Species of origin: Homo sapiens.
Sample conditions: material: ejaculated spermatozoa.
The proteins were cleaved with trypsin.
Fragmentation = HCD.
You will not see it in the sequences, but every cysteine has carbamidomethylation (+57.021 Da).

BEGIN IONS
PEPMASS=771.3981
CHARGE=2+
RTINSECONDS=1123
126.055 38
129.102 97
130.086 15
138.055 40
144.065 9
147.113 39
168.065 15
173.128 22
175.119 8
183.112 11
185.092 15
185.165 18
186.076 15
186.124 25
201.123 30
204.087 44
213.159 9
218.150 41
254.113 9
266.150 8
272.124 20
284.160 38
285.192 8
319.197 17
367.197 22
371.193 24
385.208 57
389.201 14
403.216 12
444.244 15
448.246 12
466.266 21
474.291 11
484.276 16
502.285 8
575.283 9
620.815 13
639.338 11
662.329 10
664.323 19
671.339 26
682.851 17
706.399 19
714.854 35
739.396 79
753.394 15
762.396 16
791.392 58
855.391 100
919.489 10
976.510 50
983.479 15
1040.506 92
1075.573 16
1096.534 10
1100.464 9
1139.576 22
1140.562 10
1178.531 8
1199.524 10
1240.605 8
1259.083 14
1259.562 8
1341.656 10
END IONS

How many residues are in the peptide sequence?
Residue count: 14.

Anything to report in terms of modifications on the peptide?
Yes. Reportable: oxidation on M10.

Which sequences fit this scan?
ISTTVGKPYM[+15.9949]ETAK
Conf.: high, 99%
Alternative assignments: none in contention

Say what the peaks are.
y1 (147.113) | y2 (218.150) | y3 (319.197) | y7 (855.391) | y8 (983.479) | y9 (1040.506) | y10 (1139.576) | y11++ (620.815) | y12++ (671.339) | y13++ (714.854) | b2 (201.123) | b4 (403.216) | b5 (502.285) | y1-H2O (129.102) | y1-NH3 (130.086) | y7-CH4SO (791.392) | y8-CH4SO (919.489) | y9-CH4SO (976.510) | y10-CH4SO (1075.573) | y12-CH4SO++ (639.338) | y12-H2O++ (662.329) | y13-CH4SO++ (682.851) | b2-H2O (183.112) | b3-H2O (284.160) | b4-H2O (385.208) | b5-H2O (484.276) | a2 (173.128) | a5 (474.291) | precursor-CH4SO++ (739.396) | precursor-H2O++ (762.396) | GK internal (186.124) | VGK internal (285.192) | STTV internal (389.201)

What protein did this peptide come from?
Actin-like protein 7A (ACTL7A, Q9Y615), residues 95 to 108.